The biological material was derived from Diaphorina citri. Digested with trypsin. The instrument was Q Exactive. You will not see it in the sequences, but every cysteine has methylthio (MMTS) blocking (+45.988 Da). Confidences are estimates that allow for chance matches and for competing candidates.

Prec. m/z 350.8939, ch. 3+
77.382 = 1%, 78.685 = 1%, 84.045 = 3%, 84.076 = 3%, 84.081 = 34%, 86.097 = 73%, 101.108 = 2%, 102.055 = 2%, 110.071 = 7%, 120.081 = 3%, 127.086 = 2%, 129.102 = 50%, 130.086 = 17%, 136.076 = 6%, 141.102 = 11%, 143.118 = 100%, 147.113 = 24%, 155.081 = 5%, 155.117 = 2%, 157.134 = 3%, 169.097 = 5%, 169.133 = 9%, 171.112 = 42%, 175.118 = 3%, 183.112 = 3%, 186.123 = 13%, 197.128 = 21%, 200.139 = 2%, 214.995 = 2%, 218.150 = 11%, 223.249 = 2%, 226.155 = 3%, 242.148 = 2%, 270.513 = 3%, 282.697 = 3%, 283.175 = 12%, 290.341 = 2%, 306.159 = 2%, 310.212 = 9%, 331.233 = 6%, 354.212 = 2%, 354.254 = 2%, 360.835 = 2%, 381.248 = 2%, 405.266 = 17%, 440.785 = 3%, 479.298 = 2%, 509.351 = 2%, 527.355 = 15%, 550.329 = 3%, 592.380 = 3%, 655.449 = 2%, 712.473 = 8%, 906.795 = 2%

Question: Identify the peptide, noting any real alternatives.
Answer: GLAPGKPVIAK
Probability: 99%

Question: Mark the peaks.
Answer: {"84.081": "imm K-NH3", "86.097": "imm L/I", "101.108": "imm K", "127.086": "int. PG-CO", "129.102": "y1-H2O", "130.086": "y1-NH3", "141.102": "int. AP-CO", "143.118": "a2", "147.113": "y1", "155.081": "int. PG", "169.097": "int. AP", "169.133": "int. PV-CO", "171.112": "b2", "186.123": "int. GK", "197.128": "int. PV", "200.139": "y2-H2O", "218.150": "y2", "226.155": "int. KP", "242.148": "b3", "270.513": "y8³⁺", "283.175": "int. PGK", "310.212": "int. PVI", "331.233": "y3", "354.212": "int. APGK", "381.248": "int. PVIA", "405.266": "y8²⁺", "440.785": "y9²⁺", "479.298": "int. PGKPV", "527.355": "y5", "592.380": "int. PGKPVI", "655.449": "y6", "712.473": "y7"}